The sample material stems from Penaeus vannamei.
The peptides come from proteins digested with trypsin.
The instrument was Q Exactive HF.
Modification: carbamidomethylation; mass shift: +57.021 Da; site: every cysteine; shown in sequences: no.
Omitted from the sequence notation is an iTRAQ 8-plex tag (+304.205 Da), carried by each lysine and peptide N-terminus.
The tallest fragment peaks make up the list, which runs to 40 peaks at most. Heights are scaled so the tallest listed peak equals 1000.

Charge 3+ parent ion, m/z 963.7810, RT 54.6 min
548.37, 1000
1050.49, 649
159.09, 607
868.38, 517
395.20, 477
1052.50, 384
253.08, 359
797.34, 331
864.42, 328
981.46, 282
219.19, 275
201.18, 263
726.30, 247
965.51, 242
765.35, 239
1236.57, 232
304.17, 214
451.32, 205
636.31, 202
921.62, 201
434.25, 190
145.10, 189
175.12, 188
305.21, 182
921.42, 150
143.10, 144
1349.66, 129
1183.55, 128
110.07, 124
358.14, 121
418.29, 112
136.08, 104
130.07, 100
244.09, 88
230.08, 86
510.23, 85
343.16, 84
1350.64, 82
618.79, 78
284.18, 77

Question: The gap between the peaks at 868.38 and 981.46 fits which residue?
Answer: The spacing comes out at 113.08. That corresponds to leucine or isoleucine (L/I), residue mass 113.08.

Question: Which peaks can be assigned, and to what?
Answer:
136.08	immonium Y
159.09	immonium W
175.12	y1
230.08	int. ND
244.09	int. DQ
343.16	int. LND
358.14	int. NDQ
395.20	y3
434.25	b1
510.23	y4
636.31	b3
726.30	y6
765.35	b4
797.34	y7
864.42	b5
868.38	y8
981.46	y9
1050.49	b7
1052.50	y10
1183.55	y11
1236.57	b8
1349.66	b9

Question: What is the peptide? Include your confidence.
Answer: ESDEVGEWLNDQMAIAASEDYGR (0.99)